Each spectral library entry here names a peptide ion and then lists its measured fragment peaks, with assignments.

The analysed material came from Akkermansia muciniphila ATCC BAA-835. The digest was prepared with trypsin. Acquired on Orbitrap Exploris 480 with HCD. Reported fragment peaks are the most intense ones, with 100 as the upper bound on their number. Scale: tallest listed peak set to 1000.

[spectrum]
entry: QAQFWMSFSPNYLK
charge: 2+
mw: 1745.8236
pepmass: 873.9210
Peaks
1547.751:92
1419.676:364 y11
1272.609:641 y10
1247.689:161
1225.650:100
1167.691:83
1152.522:205
1110.618:335
1086.531:971 y9
1044.256:119
1043.925:112
1043.581:132
1042.566:84
1036.563:88
1036.097:84
1033.539:142
1032.553:84
1017.537:85
1003.533:85
997.544:428
993.560:163
969.237:92
968.879:108
968.556:101
965.872:83
965.557:139
958.038:109
955.489:902 y8
921.540:123
910.516:94
906.849:112
906.523:133
900.532:95
868.461:263 y7
865.432:372
864.917:339 p-H2O++
856.418:122
850.152:98
849.818:110
844.487:105
835.453:93
810.513:616
783.447:87
781.471:140
765.369:96 y12-H2O++
751.376:215
723.376:101
721.388:425 y6
680.892:88
644.281:265 b5-NH3
638.285:215
634.356:691 y5
624.348:215
617.325:90 y5-NH3
610.296:103
596.389:287
475.229:122 b4
468.213:143
462.205:122
458.203:303 b4-NH3
457.218:113 b4-H2O
440.214:132
430.206:154
423.261:97 y3
413.181:114
375.165:165 PNY internal
355.125:362
354.139:90
347.170:89 AQF internal
334.158:90 FW internal
328.161:482 b3
311.135:775 b3-NH3
310.151:180 b3-H2O
298.177:97
286.138:93
276.135:91 QF internal
260.197:157 y2
246.156:114
244.165:237
227.102:225
212.103:181 PN internal
200.138:122
200.103:325 b2
199.107:185
183.077:169 b2-NH3
182.092:215 b2-H2O
175.119:135
172.108:258 a2
171.113:84
159.092:803 W immonium
155.082:239
154.097:86
147.113:286 y1
136.076:267 Y immonium
130.086:123 y1-NH3
130.065:228
129.102:1000 y1-H2O
120.081:263 F immonium
110.071:153
101.071:462 a1
P(correct): 99%

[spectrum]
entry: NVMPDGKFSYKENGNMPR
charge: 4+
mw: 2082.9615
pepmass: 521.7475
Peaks
1343.632:45
1342.610:64 y11
1195.561:87 y10
1108.529:55 y9
945.452:302 y8
944.447:238
940.933:88
870.413:412 y15++
861.904:82 y15-NH3++
861.419:49 y15-H2O++
841.386:83 b15++
821.886:334 y14++
817.360:388 y7
816.488:67
813.368:86 y14-NH3++
812.879:47 y14-H2O++
804.497:51
799.401:89
797.379:563
795.365:58
764.374:305 y13++
755.867:50
735.858:58 y12++
711.358:43
710.328:96
709.300:85
688.426:46
688.322:222 y6
681.436:51
676.418:117
672.806:59
671.814:322 y11++
669.284:83
663.300:51 y11-NH3++
650.306:52
624.289:255 y16+++
598.279:200 y10++
583.780:48
580.610:1000 y15+++
575.324:496
574.937:185
574.275:203 y5
559.288:58
554.762:86 y9++
548.260:89 y14+++
527.260:54
526.757:47
517.258:68 y4
513.482:49
512.784:108
512.243:143
509.916:114 y13+++
478.266:48
473.231:156 y8++
472.724:53
463.709:51
462.236:95
457.212:45
448.223:46
435.960:58
435.705:60
418.243:46
407.230:48
403.212:105 y3
399.724:45
398.203:90 PDGK internal
356.192:128
339.167:42
333.196:61
332.158:53
311.104:80
303.216:55
283.108:65
272.172:177 y2
270.109:44 PDG internal
255.146:53 y2-NH3
245.129:162
239.115:43
238.118:62
235.107:53 FS internal
228.134:65
217.134:350
214.118:240 b2
213.087:102 PD internal
203.122:71
186.124:916 a2
185.093:52 PD-CO internal
175.119:85 y1
173.129:71
169.097:135
155.118:67
147.113:74
141.102:130
136.075:98 Y immonium
129.102:462
127.087:101
120.081:110 F immonium
110.071:100
104.053:398 M immonium
101.071:72
P(correct): 99%